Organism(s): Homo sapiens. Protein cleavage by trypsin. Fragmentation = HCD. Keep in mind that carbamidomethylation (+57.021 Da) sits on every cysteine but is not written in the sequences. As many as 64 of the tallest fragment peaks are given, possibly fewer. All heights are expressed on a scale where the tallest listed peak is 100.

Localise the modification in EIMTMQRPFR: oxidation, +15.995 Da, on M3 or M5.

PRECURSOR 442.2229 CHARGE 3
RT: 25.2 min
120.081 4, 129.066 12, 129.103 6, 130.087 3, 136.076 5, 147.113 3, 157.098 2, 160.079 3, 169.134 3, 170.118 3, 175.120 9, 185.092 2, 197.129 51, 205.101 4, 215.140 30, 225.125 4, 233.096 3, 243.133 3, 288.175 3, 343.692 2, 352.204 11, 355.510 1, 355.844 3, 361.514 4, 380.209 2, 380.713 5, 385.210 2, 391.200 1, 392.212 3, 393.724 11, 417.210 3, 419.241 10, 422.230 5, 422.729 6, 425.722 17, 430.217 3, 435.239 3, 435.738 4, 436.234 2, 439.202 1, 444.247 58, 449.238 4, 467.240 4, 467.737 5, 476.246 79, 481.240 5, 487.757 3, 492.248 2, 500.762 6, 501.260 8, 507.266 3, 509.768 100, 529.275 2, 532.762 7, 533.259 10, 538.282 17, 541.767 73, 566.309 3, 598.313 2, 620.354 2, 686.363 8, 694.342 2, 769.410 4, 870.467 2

There is a fit between y(6)++ at 425.722 and y(7)++ at 476.246 and M5, and none between y(6)++ at 425.722 and y(7)++ at 476.246 and M3. The modified site is M5, giving EIMTM(ox)QRPFR.

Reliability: 99%
Matched peaks: [(509.77, "y(8)-CH4SO++"), (476.25, "y(7)++"), (541.77, "y(8)++"), (444.25, "y(7)-CH4SO++"), (215.14, "a(2)"), (425.72, "y(6)++"), (352.20, "y(5)++"), (393.72, "y(6)-CH4SO++"), (533.26, "y(8)-NH3++"), (419.24, "y(3)"), (175.12, "y(1)"), (532.76, "y(8)-H2O++"), (467.74, "y(7)-NH3++"), (225.13, "b(2)-H2O"), (467.24, "y(7)-H2O++"), (120.08, "immonium F"), (361.51, "y(8)+++"), (205.10, "int. MT-CO"), (243.13, "b(2)"), (417.21, "y(6)-NH3++"), (233.10, "int. MT"), (566.31, "y(9)-CH4SO++"), (288.18, "y(4)++"), (598.31, "y(9)++"), (343.69, "y(5)-NH3++")]